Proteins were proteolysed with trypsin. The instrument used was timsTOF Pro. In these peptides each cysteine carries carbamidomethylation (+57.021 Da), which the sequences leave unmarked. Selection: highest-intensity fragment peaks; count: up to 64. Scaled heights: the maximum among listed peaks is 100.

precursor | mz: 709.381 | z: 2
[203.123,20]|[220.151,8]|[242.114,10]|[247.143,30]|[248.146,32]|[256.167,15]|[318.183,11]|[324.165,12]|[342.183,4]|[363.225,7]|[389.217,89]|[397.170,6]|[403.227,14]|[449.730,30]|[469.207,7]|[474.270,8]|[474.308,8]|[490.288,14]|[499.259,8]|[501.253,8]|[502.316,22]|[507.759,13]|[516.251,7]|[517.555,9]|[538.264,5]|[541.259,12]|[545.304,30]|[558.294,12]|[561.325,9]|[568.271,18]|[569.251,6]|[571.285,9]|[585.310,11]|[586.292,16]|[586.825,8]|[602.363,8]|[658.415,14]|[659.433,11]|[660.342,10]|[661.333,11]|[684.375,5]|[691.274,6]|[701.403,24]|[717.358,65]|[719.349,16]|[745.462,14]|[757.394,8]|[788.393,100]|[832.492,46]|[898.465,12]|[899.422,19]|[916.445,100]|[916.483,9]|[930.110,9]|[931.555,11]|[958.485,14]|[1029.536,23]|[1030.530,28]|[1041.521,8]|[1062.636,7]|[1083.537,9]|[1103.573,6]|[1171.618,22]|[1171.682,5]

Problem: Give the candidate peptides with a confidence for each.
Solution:
* FVAAIQAGDAEAVR (0.90)

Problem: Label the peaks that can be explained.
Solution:
247.143  b_2
256.167  internal AAI
318.183  b_3
389.217  b_4
449.730  y_9-H2O²⁺
474.270  y_4
545.304  y_5
660.342  y_6
684.375  b_7-NH3
701.403  b_7
717.358  y_7
788.393  y_8
899.422  y_9-NH3
916.445  y_9
1029.536  y_10
1083.537  y_11-NH3
1171.618  y_12

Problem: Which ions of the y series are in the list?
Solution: y4, y5, y6, y7, y8, y9, y10 and y12.

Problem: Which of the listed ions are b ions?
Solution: b2, b3, b4 and b7.